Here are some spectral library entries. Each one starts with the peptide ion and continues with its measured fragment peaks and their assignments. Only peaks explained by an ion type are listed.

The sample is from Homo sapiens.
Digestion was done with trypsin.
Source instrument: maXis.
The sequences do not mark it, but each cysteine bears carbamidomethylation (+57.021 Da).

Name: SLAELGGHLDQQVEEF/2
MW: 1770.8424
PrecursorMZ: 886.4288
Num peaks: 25
277.118 7 y2-H2O
295.125 6 y2
358.161 6 int(VEE)
406.162 9 y3-H2O
424.173 6 y3
486.216 2 int(QVEE)
514.290 5 b5
523.240 7 y4
552.283 5 b11-H2O++
651.298 7 y5
665.849 8 b13-H2O++
674.843 15 b13++
786.377 3 y14++
795.382 3 b15-NH3++
993.508 7 b10
1121.554 12 b11
1201.549 6 y10
1221.626 6 a12
1249.618 100 b12
1258.564 4 y11
1331.668 6 b13-NH3
1348.686 39 b13
1371.648 2 y12
1477.730 40 b14
1606.760 8 b15
Confidence: firm, 99%

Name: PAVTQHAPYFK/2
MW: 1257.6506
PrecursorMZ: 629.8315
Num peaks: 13
496.254 2 y8++
537.277 6 y4-NH3
554.302 14 y4
625.333 2 y5
634.329 3 b6
705.364 8 b7
802.414 2 b8
873.431 4 y7-NH3
991.497 13 y8
1090.553 5 y9
1112.549 8 b10
1161.613 15 y10
1258.655 100 p
Confidence: firm, 99%